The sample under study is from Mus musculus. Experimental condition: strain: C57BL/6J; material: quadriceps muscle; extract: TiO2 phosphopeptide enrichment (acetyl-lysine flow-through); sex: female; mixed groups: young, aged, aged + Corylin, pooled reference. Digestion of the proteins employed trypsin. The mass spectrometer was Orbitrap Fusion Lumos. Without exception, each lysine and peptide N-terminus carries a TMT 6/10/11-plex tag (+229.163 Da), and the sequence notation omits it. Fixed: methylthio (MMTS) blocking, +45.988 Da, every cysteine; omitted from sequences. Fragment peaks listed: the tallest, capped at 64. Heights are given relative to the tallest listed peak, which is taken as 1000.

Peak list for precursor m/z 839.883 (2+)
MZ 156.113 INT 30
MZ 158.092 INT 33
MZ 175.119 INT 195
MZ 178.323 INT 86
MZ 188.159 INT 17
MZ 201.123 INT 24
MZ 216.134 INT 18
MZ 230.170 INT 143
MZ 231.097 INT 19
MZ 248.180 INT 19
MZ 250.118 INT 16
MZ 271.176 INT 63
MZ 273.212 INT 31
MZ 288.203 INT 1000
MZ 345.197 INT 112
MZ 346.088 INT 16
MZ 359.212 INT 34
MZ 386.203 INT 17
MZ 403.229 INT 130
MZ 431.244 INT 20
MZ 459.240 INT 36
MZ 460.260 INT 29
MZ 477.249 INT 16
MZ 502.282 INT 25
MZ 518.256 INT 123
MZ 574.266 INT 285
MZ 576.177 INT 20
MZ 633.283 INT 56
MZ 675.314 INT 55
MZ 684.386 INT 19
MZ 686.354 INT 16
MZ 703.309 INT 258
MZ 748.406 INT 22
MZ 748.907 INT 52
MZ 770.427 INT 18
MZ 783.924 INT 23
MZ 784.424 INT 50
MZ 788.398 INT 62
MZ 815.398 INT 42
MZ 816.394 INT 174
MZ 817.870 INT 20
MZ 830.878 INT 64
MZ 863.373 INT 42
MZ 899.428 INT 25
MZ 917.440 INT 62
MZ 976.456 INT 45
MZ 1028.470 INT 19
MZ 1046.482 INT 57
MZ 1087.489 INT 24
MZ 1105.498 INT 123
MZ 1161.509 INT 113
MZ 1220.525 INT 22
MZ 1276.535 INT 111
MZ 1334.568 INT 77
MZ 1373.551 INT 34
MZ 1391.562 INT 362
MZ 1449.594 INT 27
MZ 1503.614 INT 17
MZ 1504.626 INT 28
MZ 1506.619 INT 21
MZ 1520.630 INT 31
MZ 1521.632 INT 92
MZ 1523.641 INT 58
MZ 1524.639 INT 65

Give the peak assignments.
175.12 y1 +R, 288.20 y2 +I, 403.23 y3 +N(+0.98), 518.26 y4 +D, 633.28 y5 +D, 863.37 y7 +TE, 976.46 y8 +I, 1105.50 y9 +E, 1220.53 y10 +D, 1334.57 y11 +N, 345.20 b1 +D, 459.24 b2 +N, 574.27 b3 +D, 703.31 b4 +E, 816.39 b5 +I, 917.44 b6 +T, 1046.48 b7 +E, 1161.51 b8 +D, 1276.54 b9 +D, 1391.56 b10 +N(+0.98), 158.09 y1-17, 271.18 y2-17, 386.20 y3-17, 1087.49 y9-18, 899.43 b6-18, 1028.47 b7-18, 1373.55 b10-18, 431.24 a2, 675.31 a4, 788.40 a5, 830.88 precursor-18^2+, 231.10 int(TE), 346.09 int(DDN(+0.98)), 230.17 cleaved tag

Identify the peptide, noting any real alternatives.
DNDEITEDDN(+0.98)IR - very strong, 99%

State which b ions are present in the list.
b1, b2, b3, b4, b5, b6, b7, b8, b9 and b10.

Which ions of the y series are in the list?
y1, y2, y3, y4, y5, y7, y8, y9, y10 and y11.

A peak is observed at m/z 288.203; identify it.
m/z 288.203: y2, the last 2 residues (IR), charge 1+.